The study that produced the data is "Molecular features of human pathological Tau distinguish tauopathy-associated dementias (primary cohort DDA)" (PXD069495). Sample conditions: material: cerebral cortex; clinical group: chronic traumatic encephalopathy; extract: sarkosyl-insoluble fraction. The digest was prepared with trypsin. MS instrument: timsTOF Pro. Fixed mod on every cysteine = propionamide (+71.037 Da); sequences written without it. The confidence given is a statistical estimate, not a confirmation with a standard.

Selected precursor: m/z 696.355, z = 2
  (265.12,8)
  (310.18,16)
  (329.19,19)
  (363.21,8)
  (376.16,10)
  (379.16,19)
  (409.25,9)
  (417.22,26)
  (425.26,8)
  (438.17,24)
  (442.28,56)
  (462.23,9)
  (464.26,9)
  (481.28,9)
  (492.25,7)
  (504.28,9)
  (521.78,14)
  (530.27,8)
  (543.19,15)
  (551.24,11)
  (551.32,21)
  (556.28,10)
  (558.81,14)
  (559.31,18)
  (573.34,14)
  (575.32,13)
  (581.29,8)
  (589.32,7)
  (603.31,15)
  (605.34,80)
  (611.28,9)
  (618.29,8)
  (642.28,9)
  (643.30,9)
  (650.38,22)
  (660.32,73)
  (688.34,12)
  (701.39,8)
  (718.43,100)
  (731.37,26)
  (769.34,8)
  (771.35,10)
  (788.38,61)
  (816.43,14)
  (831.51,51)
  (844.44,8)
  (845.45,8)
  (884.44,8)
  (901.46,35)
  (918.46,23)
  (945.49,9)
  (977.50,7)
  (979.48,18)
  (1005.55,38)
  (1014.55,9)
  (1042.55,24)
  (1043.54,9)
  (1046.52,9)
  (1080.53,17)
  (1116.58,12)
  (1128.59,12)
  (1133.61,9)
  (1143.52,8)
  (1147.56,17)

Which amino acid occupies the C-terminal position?
R (arginine).

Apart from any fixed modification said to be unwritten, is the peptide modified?
None to report.

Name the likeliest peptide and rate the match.
EEQCILYLGPR (0.99)

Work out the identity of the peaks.
329.19 is y3+ | 425.26 is y4-NH3+ | 442.28 is y4+ | 543.19 is b4-H2O+ | 605.34 is y5+ | 701.39 is y6-NH3+ | 718.43 is y6+ | 769.34 is b6-H2O+ | 831.51 is y7+ | 1005.55 is y8+ | 1116.58 is y9-NH3+ | 1133.61 is y9+